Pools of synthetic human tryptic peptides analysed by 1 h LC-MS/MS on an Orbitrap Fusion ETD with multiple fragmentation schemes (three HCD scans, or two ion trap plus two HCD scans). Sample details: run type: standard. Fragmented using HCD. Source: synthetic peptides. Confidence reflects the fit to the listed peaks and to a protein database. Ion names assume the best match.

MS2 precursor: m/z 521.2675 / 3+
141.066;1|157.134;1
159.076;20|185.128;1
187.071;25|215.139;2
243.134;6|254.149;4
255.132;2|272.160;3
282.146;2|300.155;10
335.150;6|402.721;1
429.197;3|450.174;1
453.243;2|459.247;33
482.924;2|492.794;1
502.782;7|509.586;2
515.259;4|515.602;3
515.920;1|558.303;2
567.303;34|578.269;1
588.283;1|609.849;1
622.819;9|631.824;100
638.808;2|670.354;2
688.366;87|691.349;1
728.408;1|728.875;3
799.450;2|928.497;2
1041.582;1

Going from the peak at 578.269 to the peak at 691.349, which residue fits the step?
Peak-to-peak difference 113.080; matches leucine or isoleucine (L/I), residue mass 113.084.

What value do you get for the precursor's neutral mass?
It is 1560.781 Da, since (m/z − 1.00728) × 3 gives that value.

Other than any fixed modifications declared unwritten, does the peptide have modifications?
Yes. Present: carbamidomethylation on C12.

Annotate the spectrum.
335.150 y2
450.174 y3
578.269 y4
691.349 y5
402.721 y6^2+
502.782 y8^2+
567.303 y9^2+
631.824 y10^2+
688.366 y11^2+
459.247 y11^3+
482.924 y12^3+
187.071 b2
300.155 b3
429.197 b4
622.819 y10-H2O^2+
282.146 b3-H2O
159.076 a2
272.160 a3
515.259 precursor-H2O^3+
157.134 internal AL-CO
185.128 internal AL
215.139 internal LE-CO
243.134 internal LE

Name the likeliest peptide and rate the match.
DALEESLLLKDC(+57.02)R (prob. 0.99)